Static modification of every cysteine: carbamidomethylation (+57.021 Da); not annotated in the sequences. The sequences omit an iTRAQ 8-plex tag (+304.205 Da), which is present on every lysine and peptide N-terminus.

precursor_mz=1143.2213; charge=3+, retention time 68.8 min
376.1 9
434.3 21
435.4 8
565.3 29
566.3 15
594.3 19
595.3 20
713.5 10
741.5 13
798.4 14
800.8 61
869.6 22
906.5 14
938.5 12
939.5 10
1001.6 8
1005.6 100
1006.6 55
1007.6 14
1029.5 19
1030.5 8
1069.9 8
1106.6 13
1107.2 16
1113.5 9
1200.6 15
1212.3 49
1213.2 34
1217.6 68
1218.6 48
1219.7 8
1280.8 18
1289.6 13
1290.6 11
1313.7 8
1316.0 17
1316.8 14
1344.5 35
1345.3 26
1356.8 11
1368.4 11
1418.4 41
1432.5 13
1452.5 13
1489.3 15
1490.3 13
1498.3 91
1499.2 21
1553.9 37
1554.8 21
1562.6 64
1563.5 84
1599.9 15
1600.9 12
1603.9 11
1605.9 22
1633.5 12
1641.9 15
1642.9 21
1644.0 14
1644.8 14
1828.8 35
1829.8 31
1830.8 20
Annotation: 565.3 y4, 906.5 y7, 1005.6 y8, 1217.6 y10, 1599.9 y13, 1069.9 y17²⁺, 1316.0 y21²⁺, 1344.5 y22²⁺, 434.3 b1, 594.3 b2, 741.5 b3, 798.4 b4, 1029.5 b6, 1289.6 b8, 1828.8 b12, 1212.3 b17²⁺, 1432.5 b21²⁺, 376.1 y2-NH3, 1356.8 y11-NH3, 800.8 y13²⁺ or y19³⁺, 1200.6 y10-NH3 or y19²⁺, 435.4 b1 M+1, 1006.6 y8 M+1, 1030.5 b6 M+1, 1218.6 y10 M+1, 1290.6 b8 M+1, 1600.9 y13 M+1, 1829.8 b12 M+1
Ranking:
#1 ECFGACLFTCYDLLRPDVVLETAW[Dioxidation]R, very likely, 85%
Chemical formula: C145[13C]7H231N38[15N]O45S3
Calculated mass: 3426.6354 Da
Error: +2.0 ppm
Explained intensity: 48%
Backbone bonds with an ion: 11 of 24
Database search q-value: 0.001
Source protein: Clathrin heavy chain 1 (Cltc, P11442)
Residues: 1564-1588
Neutral mass: 3426.642 Da

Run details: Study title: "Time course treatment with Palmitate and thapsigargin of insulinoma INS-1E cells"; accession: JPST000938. Derived from Rattus rattus. Recorded for this sample: material: INS-1E insulinoma cells; strain: INS-1E. Proteins were proteolysed with trypsin. MS/MS on LTQ Orbitrap Velos, fragmentation by CID. The fragment scans are low resolution (about ±0.5 m/z).